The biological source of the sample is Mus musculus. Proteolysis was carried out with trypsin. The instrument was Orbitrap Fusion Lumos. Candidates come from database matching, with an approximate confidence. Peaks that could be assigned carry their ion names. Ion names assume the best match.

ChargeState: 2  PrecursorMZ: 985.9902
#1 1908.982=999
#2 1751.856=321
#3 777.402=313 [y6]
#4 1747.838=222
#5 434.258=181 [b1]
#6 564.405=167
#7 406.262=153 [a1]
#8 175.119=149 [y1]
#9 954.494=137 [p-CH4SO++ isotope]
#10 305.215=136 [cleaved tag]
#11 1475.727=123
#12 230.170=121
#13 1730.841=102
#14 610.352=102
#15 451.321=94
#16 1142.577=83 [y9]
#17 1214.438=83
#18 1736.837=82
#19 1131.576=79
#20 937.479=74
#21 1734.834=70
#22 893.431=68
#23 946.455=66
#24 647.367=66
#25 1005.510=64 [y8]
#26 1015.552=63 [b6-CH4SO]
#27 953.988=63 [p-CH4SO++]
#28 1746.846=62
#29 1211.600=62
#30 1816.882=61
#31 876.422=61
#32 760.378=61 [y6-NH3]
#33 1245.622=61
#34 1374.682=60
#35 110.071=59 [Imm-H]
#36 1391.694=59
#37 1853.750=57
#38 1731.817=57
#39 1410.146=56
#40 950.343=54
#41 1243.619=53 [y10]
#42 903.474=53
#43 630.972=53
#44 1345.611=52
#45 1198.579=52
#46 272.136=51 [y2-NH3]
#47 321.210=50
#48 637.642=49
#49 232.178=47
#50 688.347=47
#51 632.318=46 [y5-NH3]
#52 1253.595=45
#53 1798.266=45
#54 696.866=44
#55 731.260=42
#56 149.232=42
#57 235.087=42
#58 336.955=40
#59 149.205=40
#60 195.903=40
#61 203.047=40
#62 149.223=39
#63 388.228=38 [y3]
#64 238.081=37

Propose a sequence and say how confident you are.
(tmtpro)-EM(ox)FTHLDQNFVNR (99%)